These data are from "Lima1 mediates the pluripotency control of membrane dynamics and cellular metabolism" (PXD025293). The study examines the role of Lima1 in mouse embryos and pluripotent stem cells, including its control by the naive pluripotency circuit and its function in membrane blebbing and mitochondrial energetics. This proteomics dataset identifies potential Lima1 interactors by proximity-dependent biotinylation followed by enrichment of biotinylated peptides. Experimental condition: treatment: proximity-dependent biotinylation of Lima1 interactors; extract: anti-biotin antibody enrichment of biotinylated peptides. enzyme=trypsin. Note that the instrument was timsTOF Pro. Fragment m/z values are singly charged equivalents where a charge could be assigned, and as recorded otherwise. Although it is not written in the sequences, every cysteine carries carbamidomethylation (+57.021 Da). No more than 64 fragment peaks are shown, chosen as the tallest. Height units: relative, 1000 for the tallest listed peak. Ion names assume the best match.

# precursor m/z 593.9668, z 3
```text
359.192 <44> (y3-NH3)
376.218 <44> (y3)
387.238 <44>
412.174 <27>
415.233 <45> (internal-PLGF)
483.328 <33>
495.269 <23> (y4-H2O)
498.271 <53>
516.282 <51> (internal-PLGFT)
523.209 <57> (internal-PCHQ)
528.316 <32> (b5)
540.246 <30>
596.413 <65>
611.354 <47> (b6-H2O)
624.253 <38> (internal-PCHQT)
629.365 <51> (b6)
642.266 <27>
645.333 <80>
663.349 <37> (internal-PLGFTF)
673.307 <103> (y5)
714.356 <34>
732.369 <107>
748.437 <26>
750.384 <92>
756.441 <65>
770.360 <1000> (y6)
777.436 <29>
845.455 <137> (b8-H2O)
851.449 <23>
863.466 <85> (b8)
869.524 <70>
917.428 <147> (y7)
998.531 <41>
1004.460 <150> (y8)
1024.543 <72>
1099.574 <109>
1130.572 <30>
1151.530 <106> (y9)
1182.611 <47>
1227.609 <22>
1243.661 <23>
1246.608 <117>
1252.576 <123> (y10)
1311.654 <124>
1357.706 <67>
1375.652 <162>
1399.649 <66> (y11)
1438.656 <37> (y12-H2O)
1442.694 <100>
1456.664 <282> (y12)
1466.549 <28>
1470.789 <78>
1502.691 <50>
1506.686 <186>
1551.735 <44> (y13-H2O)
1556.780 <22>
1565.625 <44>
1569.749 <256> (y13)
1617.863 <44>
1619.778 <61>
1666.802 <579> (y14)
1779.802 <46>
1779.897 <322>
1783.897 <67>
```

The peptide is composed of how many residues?
15 amino acid residues.

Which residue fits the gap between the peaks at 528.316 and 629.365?
Gap 101.049: threonine (T), residue mass 101.048.

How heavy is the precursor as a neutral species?
Take the m/z, subtract 1.00728, multiply what remains by 3, and you get 1778.879 Da.

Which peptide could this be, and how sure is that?
LPLGFTFSFPCHQTK (0.99)